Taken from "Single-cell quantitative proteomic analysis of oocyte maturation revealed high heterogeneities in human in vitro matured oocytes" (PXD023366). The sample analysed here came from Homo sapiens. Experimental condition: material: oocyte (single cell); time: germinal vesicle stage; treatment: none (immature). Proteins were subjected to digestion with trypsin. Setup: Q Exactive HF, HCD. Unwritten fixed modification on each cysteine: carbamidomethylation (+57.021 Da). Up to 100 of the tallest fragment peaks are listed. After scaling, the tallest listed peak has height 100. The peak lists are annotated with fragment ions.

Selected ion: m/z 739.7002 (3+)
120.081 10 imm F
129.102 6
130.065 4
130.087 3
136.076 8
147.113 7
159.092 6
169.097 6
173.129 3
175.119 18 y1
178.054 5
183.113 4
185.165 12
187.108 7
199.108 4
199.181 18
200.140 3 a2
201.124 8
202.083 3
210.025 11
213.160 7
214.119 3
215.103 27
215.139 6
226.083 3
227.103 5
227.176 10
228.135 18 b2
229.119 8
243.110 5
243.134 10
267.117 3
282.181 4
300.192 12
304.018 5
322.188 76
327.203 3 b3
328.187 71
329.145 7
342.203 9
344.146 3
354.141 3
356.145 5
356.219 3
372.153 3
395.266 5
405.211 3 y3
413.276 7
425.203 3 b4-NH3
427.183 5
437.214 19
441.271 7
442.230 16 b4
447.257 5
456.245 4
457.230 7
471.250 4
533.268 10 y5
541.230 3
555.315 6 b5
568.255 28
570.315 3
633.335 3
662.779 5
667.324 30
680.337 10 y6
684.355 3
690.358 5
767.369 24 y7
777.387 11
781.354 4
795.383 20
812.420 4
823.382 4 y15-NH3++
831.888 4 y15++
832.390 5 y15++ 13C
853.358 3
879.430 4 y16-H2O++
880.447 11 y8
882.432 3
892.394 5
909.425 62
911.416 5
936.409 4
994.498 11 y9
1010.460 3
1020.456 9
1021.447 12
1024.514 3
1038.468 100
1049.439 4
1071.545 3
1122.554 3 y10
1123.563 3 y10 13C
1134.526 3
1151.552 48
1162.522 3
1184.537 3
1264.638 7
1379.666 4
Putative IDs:
* INVDIPEEANQNLSFGATER	99%
Modifications: none
Backbone bonds with an ion: 12 of 19
From protein: Leucine-rich repeat-containing protein 40 (LRRC40, Q9H9A6)
Protein positions: 58-77
Species: Homo sapiens
Probable co-eluting peptide: VDIIENQVMDFR, charge 2, m/z 739.87; its peaks: b2 215.103, y2 322.188, b3 328.187, y3 437.214, b4 441.271, y4 568.255, b5 570.315, y5 667.324, b6 684.355, y6 795.383, b7 812.420, y7 909.425, y8 1038.468, y9 1151.552, y10 1264.638, y11 1379.666